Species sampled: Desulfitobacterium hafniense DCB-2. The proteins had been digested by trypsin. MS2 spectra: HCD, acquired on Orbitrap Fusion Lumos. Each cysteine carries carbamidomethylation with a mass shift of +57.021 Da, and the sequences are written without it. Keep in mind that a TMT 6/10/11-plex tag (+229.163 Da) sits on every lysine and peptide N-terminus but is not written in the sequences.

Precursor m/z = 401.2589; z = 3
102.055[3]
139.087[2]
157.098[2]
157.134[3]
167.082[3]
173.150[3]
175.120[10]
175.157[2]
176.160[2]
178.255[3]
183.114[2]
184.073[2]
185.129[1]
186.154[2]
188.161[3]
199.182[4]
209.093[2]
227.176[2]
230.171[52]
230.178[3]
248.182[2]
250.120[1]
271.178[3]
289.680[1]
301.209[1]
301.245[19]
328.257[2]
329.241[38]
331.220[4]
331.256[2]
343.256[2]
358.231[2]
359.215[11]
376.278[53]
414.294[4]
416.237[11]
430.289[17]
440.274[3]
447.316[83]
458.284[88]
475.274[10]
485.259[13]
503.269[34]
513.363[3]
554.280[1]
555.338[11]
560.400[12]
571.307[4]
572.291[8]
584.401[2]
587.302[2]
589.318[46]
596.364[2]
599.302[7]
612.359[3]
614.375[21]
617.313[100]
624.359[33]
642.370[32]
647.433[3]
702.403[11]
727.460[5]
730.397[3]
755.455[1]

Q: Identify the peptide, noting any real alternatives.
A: VEPSLAK - 99%

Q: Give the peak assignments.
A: {"376.278": "y1", "447.316": "y2", "560.400": "y3", "647.433": "y4", "329.241": "b1", "458.284": "b2", "555.338": "b3", "642.370": "b4", "755.455": "b5", "727.460": "y5-NH3", "440.274": "b2-H2O", "624.359": "b4-H2O", "301.245": "a1", "430.289": "a2", "614.375": "a4", "157.134": "int. LA-CO", "185.129": "int. LA", "102.055": "immonium E", "230.171": "whole tag"}

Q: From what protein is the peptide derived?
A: 4-phytase (Dhaf_0453, B8G1Z7), residues 89 to 95.